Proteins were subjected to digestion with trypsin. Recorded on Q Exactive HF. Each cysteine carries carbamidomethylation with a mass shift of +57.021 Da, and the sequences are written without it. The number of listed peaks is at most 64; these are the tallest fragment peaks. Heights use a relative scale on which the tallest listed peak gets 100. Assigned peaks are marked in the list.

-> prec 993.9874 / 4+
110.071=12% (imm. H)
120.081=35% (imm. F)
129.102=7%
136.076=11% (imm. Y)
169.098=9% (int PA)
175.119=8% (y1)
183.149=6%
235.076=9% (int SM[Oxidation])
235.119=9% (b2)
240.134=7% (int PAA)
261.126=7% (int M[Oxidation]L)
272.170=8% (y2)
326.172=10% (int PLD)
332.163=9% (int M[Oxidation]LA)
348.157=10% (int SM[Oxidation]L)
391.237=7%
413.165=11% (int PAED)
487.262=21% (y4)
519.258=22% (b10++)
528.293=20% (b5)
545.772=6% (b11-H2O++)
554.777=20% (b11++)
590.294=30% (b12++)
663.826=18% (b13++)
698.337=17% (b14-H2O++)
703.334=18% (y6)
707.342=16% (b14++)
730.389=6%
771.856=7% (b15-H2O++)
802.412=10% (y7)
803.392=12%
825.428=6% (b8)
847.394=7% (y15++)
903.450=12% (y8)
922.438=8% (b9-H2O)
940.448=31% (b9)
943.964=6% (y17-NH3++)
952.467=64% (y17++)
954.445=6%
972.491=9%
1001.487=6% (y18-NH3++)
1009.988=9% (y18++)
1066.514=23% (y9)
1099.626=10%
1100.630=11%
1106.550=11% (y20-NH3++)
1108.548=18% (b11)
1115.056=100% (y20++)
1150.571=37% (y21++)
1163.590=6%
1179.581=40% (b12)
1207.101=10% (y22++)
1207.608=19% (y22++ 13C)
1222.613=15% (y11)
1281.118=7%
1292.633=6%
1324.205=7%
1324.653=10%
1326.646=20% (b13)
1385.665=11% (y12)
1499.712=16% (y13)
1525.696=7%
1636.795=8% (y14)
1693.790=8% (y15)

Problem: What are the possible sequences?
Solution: HPPPVPAEDPAAFSM[Oxidation]LAPLDPLGHNYGVYTVTDQSPR
Chance of being right: 99%
Alternative assignments: none

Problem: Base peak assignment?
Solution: The peak at m/z 1115.056 is y20++: the last 20 residues (PLDPLGHNYGVYTVTDQSPR), charge 2+.